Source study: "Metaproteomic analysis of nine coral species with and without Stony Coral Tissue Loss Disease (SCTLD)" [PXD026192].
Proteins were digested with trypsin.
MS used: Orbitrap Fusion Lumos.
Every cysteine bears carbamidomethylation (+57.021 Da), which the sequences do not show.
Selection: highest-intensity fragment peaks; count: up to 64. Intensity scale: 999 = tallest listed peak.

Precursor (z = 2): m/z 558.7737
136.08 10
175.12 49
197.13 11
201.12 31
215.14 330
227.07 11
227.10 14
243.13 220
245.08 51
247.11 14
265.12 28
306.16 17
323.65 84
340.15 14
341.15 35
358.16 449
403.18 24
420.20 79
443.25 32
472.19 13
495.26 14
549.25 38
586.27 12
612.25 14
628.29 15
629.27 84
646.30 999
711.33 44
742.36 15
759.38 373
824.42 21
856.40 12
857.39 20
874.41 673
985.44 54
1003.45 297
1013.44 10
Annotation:
- 175.12: y1+
- 306.16: y2+
- 420.20: y3+
- 549.25: y4+
- 646.30: y5+
- 323.65: y5++
- 759.38: y6+
- 874.41: y7+
- 1003.45: y8+
- 243.13: b2+
- 358.16: b3+
- 403.18: y3-NH3+
- 628.29: y5-H2O+
- 629.27: y5-NH3+
- 742.36: y6-NH3+
- 856.40: y7-H2O+
- 857.39: y7-NH3+
- 985.44: y8-H2O+
- 340.15: b3-H2O+
- 215.14: a2+
- 227.07: internal ED-H2O
- 227.10: internal PE
- 245.08: internal ED
- 341.15: internal PEN
- 472.19: internal PENM
Top candidate: LEDLPENMR
P(correct): 0.99
Modified residues: none | Elemental formula: C46H77N13O17S | Calculated mass: 1115.5281 Da | Precursor mass error: +4.2 ppm | Bonds covered: 8 of 8 | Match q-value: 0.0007 | Observed mass: 1115.533 Da | Order taken from the database: none